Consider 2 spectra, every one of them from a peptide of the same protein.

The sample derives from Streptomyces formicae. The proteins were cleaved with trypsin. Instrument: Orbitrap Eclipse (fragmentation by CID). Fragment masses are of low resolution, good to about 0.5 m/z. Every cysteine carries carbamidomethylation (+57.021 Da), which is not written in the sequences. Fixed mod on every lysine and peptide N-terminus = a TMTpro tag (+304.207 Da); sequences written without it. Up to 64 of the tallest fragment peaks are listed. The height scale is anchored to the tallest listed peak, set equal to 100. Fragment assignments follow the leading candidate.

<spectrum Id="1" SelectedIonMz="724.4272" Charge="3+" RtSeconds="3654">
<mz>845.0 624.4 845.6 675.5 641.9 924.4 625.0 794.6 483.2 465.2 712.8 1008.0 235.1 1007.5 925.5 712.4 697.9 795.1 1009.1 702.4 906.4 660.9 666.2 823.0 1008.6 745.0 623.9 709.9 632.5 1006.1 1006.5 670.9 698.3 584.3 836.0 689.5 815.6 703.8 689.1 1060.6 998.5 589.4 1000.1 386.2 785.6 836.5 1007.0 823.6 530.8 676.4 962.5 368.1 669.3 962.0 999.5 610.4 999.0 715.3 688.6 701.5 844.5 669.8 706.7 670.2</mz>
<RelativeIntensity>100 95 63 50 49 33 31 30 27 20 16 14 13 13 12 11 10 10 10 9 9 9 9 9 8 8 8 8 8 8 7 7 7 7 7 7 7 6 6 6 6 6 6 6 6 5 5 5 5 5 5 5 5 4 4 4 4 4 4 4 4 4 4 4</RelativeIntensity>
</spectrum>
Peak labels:
386.2 y3 +HTE
483.2 y4 +P
584.3 y5 +T
924.4 y9
589.4 b3 +GQV
702.4 b4 +I
815.6 b5 +I
624.4 b6++ +K
701.5 b8++ +PG
745.0 b9++ +S
794.6 b10++ +V
845.0 b11++ +T
641.9 b13+++ +PH
675.5 b14+++ +T
368.1 y3-H2O
465.2 y4-H2O
906.4 y9-H2O
925.5 y9 isotope
Ranking:
* GQVIIKPGSVTPHTE (confident)

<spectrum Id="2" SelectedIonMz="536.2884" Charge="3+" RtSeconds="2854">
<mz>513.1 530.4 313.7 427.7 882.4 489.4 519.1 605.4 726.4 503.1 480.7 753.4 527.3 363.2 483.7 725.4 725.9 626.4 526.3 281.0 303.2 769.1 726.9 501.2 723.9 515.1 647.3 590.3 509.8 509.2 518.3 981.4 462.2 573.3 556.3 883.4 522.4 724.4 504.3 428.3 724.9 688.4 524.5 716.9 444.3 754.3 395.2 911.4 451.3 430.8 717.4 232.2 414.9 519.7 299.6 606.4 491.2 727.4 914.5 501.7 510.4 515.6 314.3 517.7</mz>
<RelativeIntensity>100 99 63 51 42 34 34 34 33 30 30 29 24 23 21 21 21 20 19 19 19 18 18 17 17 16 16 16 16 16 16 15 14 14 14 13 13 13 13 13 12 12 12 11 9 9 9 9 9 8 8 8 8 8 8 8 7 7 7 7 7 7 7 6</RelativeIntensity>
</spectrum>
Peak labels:
232.2 y2 +GR
462.2 y4 +TE
590.3 y5 +Q
753.4 y6 +Y
882.4 y7 +E
981.4 y8 +V
491.2 y8++
489.4 b2 +IA
626.4 b3 +H
313.7 b3++
427.7 b5++ +VE
509.8 b6++ +Y
688.4 b9++ +QTE
716.9 b10++ +G
444.3 y4-H2O
573.3 b7++ or y5-NH3
530.4 parent-H2O+++
754.3 y6 isotope
883.4 y7 isotope
Ranking:
* IAHVEYQTEGR (confident)

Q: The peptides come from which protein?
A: Elongation factor Tu (tuf, A0A291QDM5).

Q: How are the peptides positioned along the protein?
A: IAHVEYQTEGR (67-77), GQVIIKPGSVTPHTE (293-307).

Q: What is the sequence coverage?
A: 26 of its 397 residues (7%).